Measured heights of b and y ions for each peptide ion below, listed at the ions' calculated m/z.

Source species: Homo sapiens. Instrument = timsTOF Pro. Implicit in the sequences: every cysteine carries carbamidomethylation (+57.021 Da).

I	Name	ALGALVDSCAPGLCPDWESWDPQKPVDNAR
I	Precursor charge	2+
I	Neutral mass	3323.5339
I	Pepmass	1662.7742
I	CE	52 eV
ProductMz,Intensity %,assignment
360.199,30.6,y3
426.271,45.8,b5
574.294,58.3,y5
640.366,13.9,b7
671.347,31.9,y6
958.466,100.0,b10
1024.553,90.3,y9

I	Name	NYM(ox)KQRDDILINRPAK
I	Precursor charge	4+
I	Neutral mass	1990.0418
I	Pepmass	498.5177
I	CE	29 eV
ProductMz,Intensity %,assignment
315.203,91.4,y3
471.304,55.8,y4
585.347,41.4,y5
647.316,100.0,b10++
698.431,33.6,y6
703.858,83.6,b11++
760.880,84.6,b12++
1293.626,43.3,b10

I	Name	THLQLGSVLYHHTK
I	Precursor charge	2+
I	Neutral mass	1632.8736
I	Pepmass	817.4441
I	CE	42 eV
ProductMz,Intensity %,assignment
239.114,49.0,b2
352.198,92.4,b3
385.219,92.4,y3
480.257,96.2,b4
522.278,100.0,y4
593.341,77.3,b5
650.362,96.2,b6
737.394,86.8,b7
798.426,18.9,y6
1041.548,18.9,y9
1112.610,18.9,b10
1395.774,18.9,y12

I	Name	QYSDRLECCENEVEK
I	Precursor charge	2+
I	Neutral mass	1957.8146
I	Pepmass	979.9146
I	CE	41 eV
ProductMz,Intensity %,assignment
276.155,68.3,y2
375.224,91.7,y3
618.309,35.0,y5
747.352,63.3,y6
907.383,100.0,y7

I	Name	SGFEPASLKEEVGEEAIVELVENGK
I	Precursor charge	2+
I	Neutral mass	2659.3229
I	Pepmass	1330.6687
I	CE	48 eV
ProductMz,Intensity %,assignment
447.220,43.9,y4
659.372,10.2,y6
788.415,27.5,y7
789.378,21.4,b8
887.483,24.5,y8
1071.604,21.4,y10
1274.626,34.7,b12
1329.690,20.4,y12
1331.648,100.0,b13

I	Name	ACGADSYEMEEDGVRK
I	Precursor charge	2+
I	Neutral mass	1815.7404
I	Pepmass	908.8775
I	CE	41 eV
ProductMz,Intensity %,assignment
232.075,68.9,b2
289.096,97.7,b3
303.214,49.4,y2
360.134,23.0,b4
459.304,100.0,y4
475.161,72.4,b5
574.331,51.7,y5
703.373,43.7,y6
725.256,12.6,b7
832.416,57.5,y7
854.299,60.9,b8
963.456,40.2,y8
985.339,27.6,b9
1092.499,27.6,y9
1255.562,24.1,y10
1342.594,60.9,y11
1514.541,11.5,b14
1528.658,13.8,y13
1585.680,13.8,y14

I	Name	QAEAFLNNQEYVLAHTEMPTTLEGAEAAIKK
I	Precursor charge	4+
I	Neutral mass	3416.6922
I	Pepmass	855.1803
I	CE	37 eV
ProductMz,Intensity %,assignment
275.208,20.9,y2
329.146,72.4,b3
388.292,9.5,y3
394.237,10.5,y8++
400.183,10.5,b4
458.759,36.2,y9++
515.301,100.0,y10++
530.366,36.2,y5
547.251,48.6,b5
616.348,39.0,y12++
659.409,47.6,y6
660.335,37.1,b6
664.875,11.4,y13++
730.446,19.0,y7
774.378,42.8,b7
787.467,49.5,y8
794.916,25.7,y15++
845.440,46.7,y16++
913.969,42.8,y17++
915.444,21.9,b16++
916.510,44.8,y9
949.488,11.4,y18++
1006.030,9.5,y19++
1029.594,34.3,y10
1045.486,54.3,b18++
1055.564,9.5,y20++
1130.642,19.0,y11
1137.096,41.9,y21++
1144.536,44.8,b20++
1195.060,45.7,b21++
1201.617,23.8,y22++
1308.585,11.4,b11
1328.742,39.0,y13

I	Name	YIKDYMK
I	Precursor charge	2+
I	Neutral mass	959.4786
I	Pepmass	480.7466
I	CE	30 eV
ProductMz,Intensity %,assignment
277.155,10.7,b2
278.153,29.5,y2
441.217,100.0,y3
520.277,32.6,b4
556.244,41.0,y4
683.340,18.4,b5
684.339,59.8,y5
797.423,18.4,y6
814.380,16.9,b6

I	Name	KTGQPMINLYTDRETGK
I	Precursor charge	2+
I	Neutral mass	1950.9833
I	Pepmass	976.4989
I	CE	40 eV
ProductMz,Intensity %,assignment
415.230,80.0,b4
434.225,20.0,y4
590.326,36.9,y5
643.323,95.4,b6
756.407,100.0,b7
870.450,16.9,b8
969.464,95.4,y8
983.534,73.8,b9
1196.591,56.9,y10

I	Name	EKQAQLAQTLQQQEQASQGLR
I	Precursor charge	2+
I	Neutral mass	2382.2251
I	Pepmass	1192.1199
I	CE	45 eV
ProductMz,Intensity %,assignment
560.315,20.8,y5
585.299,20.8,b5
631.352,93.8,y6
769.420,20.8,b7
1272.629,100.0,y11

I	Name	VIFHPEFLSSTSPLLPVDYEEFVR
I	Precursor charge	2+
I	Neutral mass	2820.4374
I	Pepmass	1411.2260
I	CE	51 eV
ProductMz,Intensity %,assignment
421.256,25.5,y3
497.287,53.2,b4
550.298,61.7,y4
723.382,100.0,b6
842.404,51.1,y6
870.451,44.7,b7
957.431,57.5,y7
983.535,48.9,b8
1070.567,42.6,b9
1153.552,46.8,y9

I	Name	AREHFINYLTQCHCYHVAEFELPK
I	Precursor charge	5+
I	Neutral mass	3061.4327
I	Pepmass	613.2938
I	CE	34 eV
ProductMz,Intensity %,assignment
244.166,20.9,y2
247.627,9.2,b4++
321.161,6.5,b5++
357.188,8.4,b3
357.250,5.3,y3
377.703,2.0,b6++
434.725,23.5,b7++
486.292,10.8,y4
494.247,100.0,b4
516.257,20.0,b8++
535.287,4.9,y9++
572.799,21.3,b9++
623.322,5.5,b10++
633.361,2.0,y5
641.315,39.5,b5
687.352,4.1,b11++
754.399,13.5,b6
762.403,5.1,y6
767.367,8.0,b12++
833.440,11.2,y7
845.379,11.5,y13++
868.442,11.9,b7
909.409,2.3,y14++
932.509,11.0,y8
959.932,10.4,y15++
997.443,6.3,b15++
1016.474,12.9,y16++
1031.506,7.4,b8
1065.973,4.3,b16++
1069.568,2.0,y9
1144.590,4.1,b9

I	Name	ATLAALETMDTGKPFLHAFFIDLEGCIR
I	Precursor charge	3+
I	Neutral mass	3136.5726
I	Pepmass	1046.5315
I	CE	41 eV
ProductMz,Intensity %,assignment
357.213,65.4,b4
428.250,74.4,b5
505.255,42.3,y4
541.334,57.7,b6
634.298,32.1,y5
635.318,76.9,y10++
652.332,97.4,b13++
670.377,29.5,b7
739.366,100.0,y12++
747.382,48.7,y6
771.425,26.9,b8
862.409,44.9,y7
899.464,55.1,b17++
902.465,29.5,b9
917.969,61.5,y15++
934.982,30.8,b18++
975.493,61.5,y8
982.017,62.8,y16++
1008.517,69.2,b19++
1010.527,35.9,y17++
1017.492,44.9,b10
1082.051,34.6,b20++
1118.565,61.5,y19++
1122.561,56.4,y9
1138.593,82.0,b21++
1175.561,60.3,b12
1184.085,61.5,y20++
1234.609,52.6,y21++
1269.630,48.7,y10
1299.130,65.4,y22++
1303.656,34.6,b13
1391.191,56.4,y24++
1477.726,33.3,y12

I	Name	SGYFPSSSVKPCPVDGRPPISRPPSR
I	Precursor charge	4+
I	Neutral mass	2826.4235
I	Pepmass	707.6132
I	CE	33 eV
ProductMz,Intensity %,assignment
308.124,100.0,b3
455.193,48.3,b4
456.257,34.7,y4
503.793,39.8,y9++
552.245,16.9,b5
610.355,79.6,y11++
639.277,38.1,b6
667.868,22.0,y12++
717.402,68.7,y13++
765.929,22.9,y14++
813.341,9.3,b8
833.383,22.9,b16++
894.470,8.5,y16++
911.433,22.9,b17++
912.410,21.2,b9
1006.579,8.5,y9
1095.084,43.2,y20++